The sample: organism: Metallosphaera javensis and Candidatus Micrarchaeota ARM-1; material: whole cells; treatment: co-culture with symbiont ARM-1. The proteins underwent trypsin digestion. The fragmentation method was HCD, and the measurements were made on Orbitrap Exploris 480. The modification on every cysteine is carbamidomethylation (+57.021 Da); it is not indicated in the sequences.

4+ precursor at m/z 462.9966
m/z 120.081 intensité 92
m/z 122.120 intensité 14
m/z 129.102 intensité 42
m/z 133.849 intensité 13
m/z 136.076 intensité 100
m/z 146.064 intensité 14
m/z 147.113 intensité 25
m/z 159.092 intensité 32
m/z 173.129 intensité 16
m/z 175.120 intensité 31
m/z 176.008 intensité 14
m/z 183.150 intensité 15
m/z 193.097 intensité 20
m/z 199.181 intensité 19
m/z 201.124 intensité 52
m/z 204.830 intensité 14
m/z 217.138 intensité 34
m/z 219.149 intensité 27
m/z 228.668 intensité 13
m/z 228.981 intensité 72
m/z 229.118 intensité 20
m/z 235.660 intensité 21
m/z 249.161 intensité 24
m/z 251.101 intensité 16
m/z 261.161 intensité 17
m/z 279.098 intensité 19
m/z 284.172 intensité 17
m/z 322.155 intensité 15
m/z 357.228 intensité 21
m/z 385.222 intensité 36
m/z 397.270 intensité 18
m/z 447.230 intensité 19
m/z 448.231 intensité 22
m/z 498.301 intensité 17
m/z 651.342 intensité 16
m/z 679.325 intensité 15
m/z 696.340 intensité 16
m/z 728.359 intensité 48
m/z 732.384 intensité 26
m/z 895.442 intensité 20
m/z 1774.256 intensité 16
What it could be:
* IRDIDDLIYWVYHK | 99%
Calculated mass: 1847.9570 Da
Matched intensity: 39%
Bonds covered: 8 of 13
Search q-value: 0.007
Observed mass: 1847.957 Da
Peak labels: y1-H2O 129.10; imm. Y 136.08; y1 147.11; imm. W 159.09; y2 284.17; a3 357.23; b3 385.22; y3 447.23; y6^2 448.23; b4 498.30; b6 728.36; y5 732.38; y6 895.44